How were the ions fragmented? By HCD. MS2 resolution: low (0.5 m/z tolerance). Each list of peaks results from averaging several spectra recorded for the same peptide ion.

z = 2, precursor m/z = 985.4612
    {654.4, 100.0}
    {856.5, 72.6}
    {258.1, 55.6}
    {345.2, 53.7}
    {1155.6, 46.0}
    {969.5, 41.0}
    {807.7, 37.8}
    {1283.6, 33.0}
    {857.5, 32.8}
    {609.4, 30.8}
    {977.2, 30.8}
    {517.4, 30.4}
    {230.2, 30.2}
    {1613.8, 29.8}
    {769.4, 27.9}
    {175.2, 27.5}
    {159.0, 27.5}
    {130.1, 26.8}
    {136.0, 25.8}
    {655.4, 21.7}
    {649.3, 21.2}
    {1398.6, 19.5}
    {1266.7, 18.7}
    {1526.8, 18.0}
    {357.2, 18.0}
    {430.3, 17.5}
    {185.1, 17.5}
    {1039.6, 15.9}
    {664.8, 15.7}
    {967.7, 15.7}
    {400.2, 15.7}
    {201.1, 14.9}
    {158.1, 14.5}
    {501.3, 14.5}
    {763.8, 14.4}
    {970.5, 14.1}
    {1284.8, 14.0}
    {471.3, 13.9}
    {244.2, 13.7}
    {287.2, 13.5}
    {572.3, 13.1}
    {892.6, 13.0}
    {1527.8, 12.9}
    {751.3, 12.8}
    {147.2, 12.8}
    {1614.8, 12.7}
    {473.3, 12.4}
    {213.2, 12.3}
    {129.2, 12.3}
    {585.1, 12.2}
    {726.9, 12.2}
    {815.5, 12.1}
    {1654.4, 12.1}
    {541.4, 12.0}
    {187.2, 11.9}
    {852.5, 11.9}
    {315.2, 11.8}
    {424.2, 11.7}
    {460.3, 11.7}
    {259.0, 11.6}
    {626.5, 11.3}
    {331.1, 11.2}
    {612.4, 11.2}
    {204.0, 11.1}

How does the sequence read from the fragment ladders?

The precursor sits at m/z 985.4612 with charge 2+, so the neutral mass is 1968.908 Da.

Stepping through the y ions from the C-terminus, beginning from water plus a proton (19.018):
y1 175.2: +156.2 = R
y3 345.2: +170.0 = a gap (could be A + V, or G + L/I, in either order)
y4 460.3: +115.1 = D
y5 517.4: +57.1 = G
y6 654.4: +137.0 = H
y7 769.4: +115.0 = D
y8 856.5: +87.1 = S
y9 969.5: +113.0 = L/I
y10 1155.6: +186.1 = W
y11 1283.6: +128.0 = K/Q
y12 1398.6: +115.0 = D
y(n) 1526.8: +128.2 = a gap (could be K/Q, or A + G, in either order)
y(n) 1613.8: +87.0 = S
From the last y ion to the intact peptide (MH+): 356.1 = an open gap

b ladder, read from the N-terminal end, beginning with a proton (1.007):
b2 258.1: +257.1 = a gap (could be A + W, or E + K/Q, or R + T, in either order)
b3 357.2: +99.1 = V
b5 501.3: +144.1 = a gap (could be G + S, in either order)
b6 572.3: +71.0 = A
b8 815.5: +243.2 = a gap (could be D + K/Q, or E + N, or G + W, or R + S, in either order)

b 501.3 plus y 1526.8 differs from the neutral mass plus two protons by 57.2 = G

So far the sequence reads <257.1>VSGAD(K/Q)WLSDHGD<170.0>R, with masses in place of the unread parts. L is written for L/I.

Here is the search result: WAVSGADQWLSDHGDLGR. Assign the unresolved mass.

257.1: WA, 257.116 by calculation
170.0: LG, 170.106 by calculation
Whole peptide: calculated 1968.908 Da, measured 1968.908.

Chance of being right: 99%
Fragment annotation:
- 175.2: y1
- 345.2: y3
- 460.3: y4
- 517.4: y5
- 654.4: y6
- 769.4: y7
- 856.5: y8
- 969.5: y9
- 1155.6: y10
- 1283.6: y11
- 1398.6: y12
- 1526.8: y14
- 1613.8: y15
- 807.7: y15^2+
- 892.6: y17^2+
- 258.1: b2
- 357.2: b3
- 501.3: b5
- 572.3: b6
- 815.5: b8
- 158.1: y1-NH3
- 751.3: y7-H2O
- 230.2: a2
- 473.3: a5
- 655.4: y6 13C
- 857.5: y8 13C
- 970.5: y9 13C
- 1284.8: y11 13C
- 1527.8: y14 13C
- 1614.8: y15 13C